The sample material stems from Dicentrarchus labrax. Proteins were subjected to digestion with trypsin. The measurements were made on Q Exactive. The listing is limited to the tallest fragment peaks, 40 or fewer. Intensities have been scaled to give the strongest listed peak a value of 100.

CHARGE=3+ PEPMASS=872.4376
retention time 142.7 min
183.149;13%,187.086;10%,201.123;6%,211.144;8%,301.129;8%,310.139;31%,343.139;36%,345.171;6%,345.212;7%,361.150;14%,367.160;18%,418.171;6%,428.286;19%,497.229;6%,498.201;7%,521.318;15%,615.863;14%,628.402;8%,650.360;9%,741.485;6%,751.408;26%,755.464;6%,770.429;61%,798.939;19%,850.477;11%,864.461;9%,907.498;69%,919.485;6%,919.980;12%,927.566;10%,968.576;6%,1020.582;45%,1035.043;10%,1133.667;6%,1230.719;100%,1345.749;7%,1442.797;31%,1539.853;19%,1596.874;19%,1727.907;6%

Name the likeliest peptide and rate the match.
SSWWGGVQMGPPDPILGVTEAFKR
Estimated confidence: 0.99

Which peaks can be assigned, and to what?
int PI-CO at 183.149, int VT at 201.123, int PI at 211.144, int WGG at 301.129, int PPD at 310.139, b3-H2O at 343.139, b3 at 361.150, int GPPD at 367.160, y4 at 521.318, y11^2 at 615.863, y5 at 650.360, y6 at 751.408, y14^2 at 770.429, y15^2 at 798.939, y7 at 850.477, y16^2 at 864.461, y8 at 907.498, y17-H2O^2 at 919.485, y17-NH3^2 at 919.980, y9 at 1020.582, y20^2 at 1035.043, y10 at 1133.667, y11 at 1230.719, y12 at 1345.749, y13 at 1442.797, y14 at 1539.853, y15 at 1596.874, y16 at 1727.907
Probably mixed in: IFNTNNLWISLPAIK [z=2] - y4 at 428.286, y6 at 628.402, y7 at 741.485, y8 at 927.566